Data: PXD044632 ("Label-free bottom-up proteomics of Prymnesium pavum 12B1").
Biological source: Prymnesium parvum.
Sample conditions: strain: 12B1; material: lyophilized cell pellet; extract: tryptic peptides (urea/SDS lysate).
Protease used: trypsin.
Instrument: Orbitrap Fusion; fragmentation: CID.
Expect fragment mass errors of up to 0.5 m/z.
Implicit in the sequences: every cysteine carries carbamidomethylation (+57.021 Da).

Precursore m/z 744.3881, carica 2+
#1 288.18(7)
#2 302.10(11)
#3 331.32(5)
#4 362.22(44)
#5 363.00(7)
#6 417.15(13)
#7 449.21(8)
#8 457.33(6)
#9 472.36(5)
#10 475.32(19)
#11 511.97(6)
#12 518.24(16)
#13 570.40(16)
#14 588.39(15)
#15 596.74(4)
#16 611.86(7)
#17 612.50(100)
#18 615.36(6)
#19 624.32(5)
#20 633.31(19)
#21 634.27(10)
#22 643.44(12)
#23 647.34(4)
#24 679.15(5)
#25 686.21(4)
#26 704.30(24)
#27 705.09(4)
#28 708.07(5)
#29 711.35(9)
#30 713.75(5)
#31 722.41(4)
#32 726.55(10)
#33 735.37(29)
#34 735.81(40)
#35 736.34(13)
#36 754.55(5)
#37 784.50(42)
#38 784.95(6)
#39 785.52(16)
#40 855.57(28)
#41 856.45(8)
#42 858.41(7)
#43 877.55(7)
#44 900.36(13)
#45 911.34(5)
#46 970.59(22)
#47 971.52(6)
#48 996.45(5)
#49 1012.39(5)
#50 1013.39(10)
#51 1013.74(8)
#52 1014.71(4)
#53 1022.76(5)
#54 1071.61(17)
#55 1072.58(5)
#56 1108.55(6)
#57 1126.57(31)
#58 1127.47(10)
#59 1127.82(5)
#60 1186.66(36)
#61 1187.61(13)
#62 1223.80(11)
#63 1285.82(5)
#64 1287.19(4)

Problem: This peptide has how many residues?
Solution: Length: 14 residues.

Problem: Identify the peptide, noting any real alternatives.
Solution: MAVDTDAPVLITNK [99%]

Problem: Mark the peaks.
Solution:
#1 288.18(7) unknown
#2 302.10(11) b(3)
#3 331.32(5) unknown
#4 362.22(44) y(3)
#5 363.00(7) unknown
#6 417.15(13) b(4)
#7 449.21(8) unknown
#8 457.33(6) y(4)-H2O
#9 472.36(5) unknown
#10 475.32(19) y(4)
#11 511.97(6) unknown
#12 518.24(16) b(5)
#13 570.40(16) y(5)-H2O
#14 588.39(15) y(5)
#15 596.74(4) unknown
#16 611.86(7) unknown
#17 612.50(100) unknown
#18 615.36(6) b(6)-H2O
#19 624.32(5) unknown
#20 633.31(19) b(6)
#21 634.27(10) b(6) M+1
#22 643.44(12) y(12)++
#23 647.34(4) unknown
#24 679.15(5) unknown
#25 686.21(4) b(7)-H2O
#26 704.30(24) b(7)
#27 705.09(4) unknown
#28 708.07(5) unknown
#29 711.35(9) unknown
#30 713.75(5) unknown
#31 722.41(4) unknown
#32 726.55(10) unknown
#33 735.37(29) unknown
#34 735.81(40) prec-H2O++
#35 736.34(13) unknown
#36 754.55(5) unknown
#37 784.50(42) y(7)
#38 784.95(6) unknown
#39 785.52(16) unknown
#40 855.57(28) y(8)
#41 856.45(8) y(8) M+1
#42 858.41(7) unknown
#43 877.55(7) unknown
#44 900.36(13) b(9)
#45 911.34(5) unknown
#46 970.59(22) y(9)
#47 971.52(6) y(9) M+1
#48 996.45(5) b(10)-NH3
#49 1012.39(5) unknown
#50 1013.39(10) b(10)
#51 1013.74(8) unknown
#52 1014.71(4) unknown
#53 1022.76(5) unknown
#54 1071.61(17) y(10)
#55 1072.58(5) y(10) M+1
#56 1108.55(6) b(11)-H2O
#57 1126.57(31) b(11)
#58 1127.47(10) b(11) M+1
#59 1127.82(5) unknown
#60 1186.66(36) y(11)
#61 1187.61(13) y(11) M+1
#62 1223.80(11) unknown
#63 1285.82(5) y(12)
#64 1287.19(4) unknown

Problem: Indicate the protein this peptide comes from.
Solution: DRTGG domain-containing protein (AB1Y20_011979, A0AB34IN73), residues 353 to 366.

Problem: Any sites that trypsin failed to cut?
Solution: None.

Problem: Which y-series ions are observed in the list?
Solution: y3, y4, y5, y7, y8, y9, y10, y11 and y12.